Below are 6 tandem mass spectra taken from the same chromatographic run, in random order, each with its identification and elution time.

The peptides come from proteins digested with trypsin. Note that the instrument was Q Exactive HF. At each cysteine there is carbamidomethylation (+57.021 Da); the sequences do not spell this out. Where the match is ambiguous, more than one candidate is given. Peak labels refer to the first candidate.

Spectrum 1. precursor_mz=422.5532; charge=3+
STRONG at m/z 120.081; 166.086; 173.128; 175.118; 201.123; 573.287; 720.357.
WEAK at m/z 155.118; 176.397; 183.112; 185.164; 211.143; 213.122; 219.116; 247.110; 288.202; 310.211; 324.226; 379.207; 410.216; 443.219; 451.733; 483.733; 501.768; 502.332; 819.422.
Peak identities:
173.128  a2
573.287  y5
120.081  immonium F
720.357  y6
175.118  y1
201.123  b2
819.422  y7
247.110  internal-VM[Oxidation]
451.733  y8-CH4SO++
219.116  internal-VM[Oxidation]-CO
483.733  y8++
379.207  y3
410.216  y7++
183.112  b2-H2O
Possible peptides:
1. SLVM[Oxidation]VFGHGFR	confident, 99%
RT: 91.8 min

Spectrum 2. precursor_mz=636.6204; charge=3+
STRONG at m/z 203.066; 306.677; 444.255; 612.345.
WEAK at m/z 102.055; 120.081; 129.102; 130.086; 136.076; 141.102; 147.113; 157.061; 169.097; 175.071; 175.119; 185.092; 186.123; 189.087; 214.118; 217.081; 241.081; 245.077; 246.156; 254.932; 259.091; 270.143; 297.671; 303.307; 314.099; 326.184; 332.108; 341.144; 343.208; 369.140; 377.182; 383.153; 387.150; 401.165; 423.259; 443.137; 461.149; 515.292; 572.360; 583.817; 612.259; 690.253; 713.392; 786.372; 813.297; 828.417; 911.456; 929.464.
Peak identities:
612.345  y6
306.677  y6++
203.066  b2
444.255  y4
515.292  y5
175.119  y1
332.108  b3
343.208  y3
297.671  y6-H2O++
828.417  y8
713.392  y7
169.097  internal-PA
189.087  internal-TS
175.071  a2
217.081  internal-TD
246.156  y2
690.253  b6
245.077  internal-DE
326.184  y3-NH3
102.055  immonium E
369.140  internal-EEQ-H2O
461.149  b4
214.118  y4-NH3++
314.099  b3-H2O
443.137  b4-H2O
270.143  internal-TPA
911.456  y9-H2O
929.464  y9
141.102  internal-PA-CO
259.091  internal-EE
241.081  internal-EE-H2O
387.150  internal-EEQ
Possible peptides:
1. SDEEQTSTTTDTPATPAR	confident, 99%
RT: 35.7 min

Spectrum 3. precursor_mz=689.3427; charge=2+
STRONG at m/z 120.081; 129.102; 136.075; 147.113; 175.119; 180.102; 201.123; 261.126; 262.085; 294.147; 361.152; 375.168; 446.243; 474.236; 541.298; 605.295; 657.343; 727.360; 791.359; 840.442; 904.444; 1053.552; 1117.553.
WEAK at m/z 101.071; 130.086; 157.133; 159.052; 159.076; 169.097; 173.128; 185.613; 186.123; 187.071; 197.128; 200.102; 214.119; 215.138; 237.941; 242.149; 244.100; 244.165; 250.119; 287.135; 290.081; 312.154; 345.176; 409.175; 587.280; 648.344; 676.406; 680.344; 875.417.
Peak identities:
605.295  y5
657.343  prec-CH4SO++
261.126  b2
375.168  b3
129.102  y1-H2O
904.444  y8
791.359  y7
541.298  y5-CH4SO
294.147  y2
446.243  a4
474.236  b4
840.442  y8-CH4SO
361.152  internal-M[Oxidation]NV
727.360  y7-CH4SO
1117.553  y10
147.113  y1
1053.552  y10-CH4SO
312.154  internal-PVD
409.175  y3
197.128  b2-CH4SO
587.280  y5-H2O
345.176  y3-CH4SO
130.086  y1-NH3
Possible peptides:
1. IM[Oxidation]NVLGEPVDM[Oxidation]K	confident, 99%
RT: 63.7 min

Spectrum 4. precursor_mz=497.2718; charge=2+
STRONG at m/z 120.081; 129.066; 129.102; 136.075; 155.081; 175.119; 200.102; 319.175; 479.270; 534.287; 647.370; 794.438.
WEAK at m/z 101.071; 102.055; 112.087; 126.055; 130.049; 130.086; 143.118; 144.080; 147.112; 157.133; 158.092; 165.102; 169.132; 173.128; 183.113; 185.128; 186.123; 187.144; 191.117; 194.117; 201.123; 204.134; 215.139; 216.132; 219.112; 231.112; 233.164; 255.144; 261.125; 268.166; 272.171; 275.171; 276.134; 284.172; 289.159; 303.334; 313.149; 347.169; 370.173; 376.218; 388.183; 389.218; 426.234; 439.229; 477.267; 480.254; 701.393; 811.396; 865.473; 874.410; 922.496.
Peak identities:
120.081  immonium F
534.287  y6
647.370  y7
200.102  b3
129.066  b2
794.438  y8
129.102  y1-H2O
319.175  a4
204.134  y2
147.112  y1
191.117  internal-AF-CO
275.171  y3
101.071  a2
219.112  internal-AF
276.134  internal-GAF
922.496  y10
130.086  y1-NH3
347.169  b4
186.123  y2-H2O
477.267  y5
376.218  y4
865.473  y9
389.218  internal-GAFL
Possible peptides:
1. AGAFLGTTAGK	confident, 99%
RT: 50.0 min

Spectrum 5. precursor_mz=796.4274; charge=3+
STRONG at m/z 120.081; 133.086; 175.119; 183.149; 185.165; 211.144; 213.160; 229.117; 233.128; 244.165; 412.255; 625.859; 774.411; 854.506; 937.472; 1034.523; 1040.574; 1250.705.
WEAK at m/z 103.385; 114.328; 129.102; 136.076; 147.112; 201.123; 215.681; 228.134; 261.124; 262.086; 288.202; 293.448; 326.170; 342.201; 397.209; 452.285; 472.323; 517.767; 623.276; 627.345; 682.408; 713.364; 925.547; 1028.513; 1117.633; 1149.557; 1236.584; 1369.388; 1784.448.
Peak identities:
213.160  b2
185.165  a2
183.149  internal-LP-CO
412.255  y4
1034.523  y9
244.165  y2
211.144  internal-LP
120.081  immonium F
774.411  y7
937.472  y8
713.364  internal-PLLQNM[Oxidation]
136.076  immonium Y
201.123  internal-LS
1236.584  y11
517.767  y9++
261.124  internal-M[Oxidation]L
129.102  y1-H2O
147.112  y1
627.345  y6
1149.557  y10
262.086  internal-NM[Oxidation]
452.285  internal-PLLQ
Possible peptides:
1. VILPLLQNM[Oxidation]LSDPYFSQPAPK	confident, 99%
RT: 114.4 min

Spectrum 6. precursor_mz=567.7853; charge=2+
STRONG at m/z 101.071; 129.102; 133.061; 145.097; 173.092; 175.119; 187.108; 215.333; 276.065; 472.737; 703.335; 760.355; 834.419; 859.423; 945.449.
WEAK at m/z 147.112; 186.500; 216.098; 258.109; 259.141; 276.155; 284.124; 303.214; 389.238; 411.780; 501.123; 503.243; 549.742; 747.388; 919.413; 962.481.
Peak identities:
145.097  a2
173.092  b2
834.419  y7
472.737  y8-H2O++
945.449  y8-NH3
101.071  immonium Q
129.102  y1-H2O
258.109  internal-QE
147.112  y1
276.155  y2
284.124  b3-NH3
962.481  y8
216.098  internal-QS
389.238  y3
747.388  y6
Possible peptides:
1. TAQSTQEIEK	confident, 99%
RT: 26.5 min